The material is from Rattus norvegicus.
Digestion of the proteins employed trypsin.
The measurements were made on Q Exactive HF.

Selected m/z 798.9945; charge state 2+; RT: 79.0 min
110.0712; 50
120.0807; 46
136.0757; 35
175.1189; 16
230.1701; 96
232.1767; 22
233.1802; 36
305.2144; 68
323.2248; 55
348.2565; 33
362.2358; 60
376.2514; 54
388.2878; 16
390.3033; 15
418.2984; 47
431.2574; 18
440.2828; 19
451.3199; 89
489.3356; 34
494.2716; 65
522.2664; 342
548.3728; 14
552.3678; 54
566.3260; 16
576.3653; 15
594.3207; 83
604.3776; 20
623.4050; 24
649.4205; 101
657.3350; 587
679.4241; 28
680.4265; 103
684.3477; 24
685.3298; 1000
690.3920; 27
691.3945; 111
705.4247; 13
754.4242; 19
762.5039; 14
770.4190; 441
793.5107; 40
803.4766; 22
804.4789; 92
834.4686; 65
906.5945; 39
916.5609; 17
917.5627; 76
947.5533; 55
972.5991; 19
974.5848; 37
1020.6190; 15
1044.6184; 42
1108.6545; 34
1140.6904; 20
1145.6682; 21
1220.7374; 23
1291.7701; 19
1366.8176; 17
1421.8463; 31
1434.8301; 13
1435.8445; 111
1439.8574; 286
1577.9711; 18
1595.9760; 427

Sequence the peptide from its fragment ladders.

The precursor at m/z 798.9945, charge 2+, has a neutral mass of 1595.974 Da.

The y ladder begins at 19.018 (water plus a proton) and is read from the C-terminus:
y1 451.3199: +432.3021 = K(+304.21)
y2 552.3678: +101.0479 = T
y3 623.4050: +71.0372 = A
y4 680.4265: +57.0215 = G
y5 793.5107: +113.0842 = L/I
y6 906.5945: +113.0838 = L/I
y8 1108.6545: +202.0600 = maybe A + M, or D + S; order not shown
Going from the last y ion to the whole peptide (MH+): 488.33 = maybe A + L/I, after taking off the terminal +304.21; order not shown

In the b series, reading runs from the N-terminus and begins at a proton (1.007):
b1 376.2514: +375.2441 = A with the terminal +304.21
b2 489.3356: +113.0842 = L/I
b3 576.3653: +87.0297 = S
b4 691.3945: +115.0292 = D
b5 804.4789: +113.0844 = L/I
b6 917.5627: +113.0838 = L/I
b7 974.5848: +57.0221 = G
Remaining mass between the last b ion and MH+ - H2O: 604.39 = an unresolved gap

(+304.21)-ALSDLIGATK(+304.21) matches; calculated mass 1595.974 Da. Caveat: nothing in these steps tells L from I.

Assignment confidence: 99%
Peak labels:
ion	m/z
whole tag	305.2144
a1	348.2565
b1	376.2514
y1	451.3199
b2	489.3356
a3	548.3728
y2	552.3678
b3	576.3653
y3	623.4050
y4	680.4265
b4	691.3945
y5	793.5107
b5	804.4789
y6	906.5945
b6	917.5627
b7	974.5848
y8	1108.6545